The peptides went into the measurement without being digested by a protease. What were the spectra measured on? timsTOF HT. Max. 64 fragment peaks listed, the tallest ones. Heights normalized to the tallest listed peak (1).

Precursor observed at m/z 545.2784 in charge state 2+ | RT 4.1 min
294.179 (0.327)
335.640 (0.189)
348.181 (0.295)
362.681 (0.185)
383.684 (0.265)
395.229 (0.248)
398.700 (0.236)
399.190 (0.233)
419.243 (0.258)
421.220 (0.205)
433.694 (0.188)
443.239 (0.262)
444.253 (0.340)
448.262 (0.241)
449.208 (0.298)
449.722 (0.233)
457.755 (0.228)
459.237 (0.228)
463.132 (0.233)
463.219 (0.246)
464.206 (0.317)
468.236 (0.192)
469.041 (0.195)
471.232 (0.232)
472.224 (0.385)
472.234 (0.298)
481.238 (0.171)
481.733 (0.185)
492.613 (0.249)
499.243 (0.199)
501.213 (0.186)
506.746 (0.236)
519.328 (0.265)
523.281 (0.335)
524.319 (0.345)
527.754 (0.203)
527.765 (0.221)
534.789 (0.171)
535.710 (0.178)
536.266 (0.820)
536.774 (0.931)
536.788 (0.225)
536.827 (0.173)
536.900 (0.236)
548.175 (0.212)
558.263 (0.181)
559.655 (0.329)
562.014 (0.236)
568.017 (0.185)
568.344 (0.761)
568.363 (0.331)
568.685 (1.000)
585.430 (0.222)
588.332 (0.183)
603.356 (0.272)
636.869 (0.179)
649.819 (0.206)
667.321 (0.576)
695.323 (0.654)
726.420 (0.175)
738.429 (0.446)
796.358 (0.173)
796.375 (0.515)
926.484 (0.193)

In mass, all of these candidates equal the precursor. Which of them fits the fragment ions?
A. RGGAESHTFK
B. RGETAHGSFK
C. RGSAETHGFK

Answer A: RGGAESHTFK.

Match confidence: almost certain, 98%
Ions assigned: y2 (294.179); y3 (395.229); a5 (443.239); b9-H2O(2+) (463.219); b5 (471.232); b9(2+) (472.224); prec-H2O(2+) (536.266); b6 (558.263); b7 (695.323); b8 (796.375)